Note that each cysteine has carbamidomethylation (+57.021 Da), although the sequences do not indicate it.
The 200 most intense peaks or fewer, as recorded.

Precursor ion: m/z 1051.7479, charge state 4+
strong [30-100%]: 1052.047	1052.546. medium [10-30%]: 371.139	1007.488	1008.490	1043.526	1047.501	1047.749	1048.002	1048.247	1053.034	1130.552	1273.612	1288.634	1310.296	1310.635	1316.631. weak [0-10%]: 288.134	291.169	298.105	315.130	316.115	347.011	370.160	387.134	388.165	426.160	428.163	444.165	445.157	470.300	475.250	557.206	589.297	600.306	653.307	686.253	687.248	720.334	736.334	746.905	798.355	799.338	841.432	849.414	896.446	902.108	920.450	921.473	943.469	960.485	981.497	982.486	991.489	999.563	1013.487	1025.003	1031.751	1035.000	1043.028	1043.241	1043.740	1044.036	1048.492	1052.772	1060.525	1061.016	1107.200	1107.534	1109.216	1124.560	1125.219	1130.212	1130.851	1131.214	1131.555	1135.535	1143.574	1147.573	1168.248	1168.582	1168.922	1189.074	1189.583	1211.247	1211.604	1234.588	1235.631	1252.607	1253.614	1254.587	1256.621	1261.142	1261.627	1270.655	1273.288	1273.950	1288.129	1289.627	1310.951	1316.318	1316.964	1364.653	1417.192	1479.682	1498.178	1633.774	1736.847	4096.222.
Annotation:
y4+: 475.250
y5+ +N: 589.297
y6+ +M(+15.99): 736.334
y7+ +L: 849.414
y8+ +A: 920.450
y9+ +S: 1007.488
y17++: 960.485
y22++: 1252.607
y23++ +A: 1288.129
y30+++: 1130.212
b3+ +QMQ: 388.165
b3-H2O+: 370.160
b3-NH3+: 371.139
b4-NH3+: 428.163
b5-NH3+: 557.206
b6-NH3+: 686.253
b7-H2O+: 798.355
b7-NH3+: 799.338
b29-H2O++: 1633.774
prec-NH3++++: 1047.501
int(GEE-H2O): 298.105
int(QGE): 315.130
int(GEE): 316.115
int(AEED): 445.157
y9+ isotope: 1008.490
prec-NH3++++ isotope: 1047.749
prec-NH3++++ 2nd isotope: 1048.002
prec-NH3++++ 3rd isotope: 1048.247
y23++ isotope: 1288.634
Best hit: QMQGEEIAEEDLQKAQEQAQAIEKDENISALM(+15.99)NAEQK (very likely)
Molecular formula: C172H283N49O69S2; Precursor mass error: +1.0 ppm; Explained intensity: 28%; Bonds covered: 11 of 36; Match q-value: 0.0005; Protein: UPF0342 protein SAV1845 (SAV1845, Q99T33); Precursor neutral mass: 4202.962 Da; Residues the ladder does not order: Q1-Q3, G4-I7, A8-K14, Q16-Q20, A21-I28, A34-K37

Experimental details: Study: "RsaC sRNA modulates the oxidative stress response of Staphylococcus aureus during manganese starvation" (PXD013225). Sample source (organism): Staphylococcus aureus. Experimental condition: material: cytoplasmic proteins; method: label-free nanoLC-MS/MS. Proteolysis was carried out with trypsin.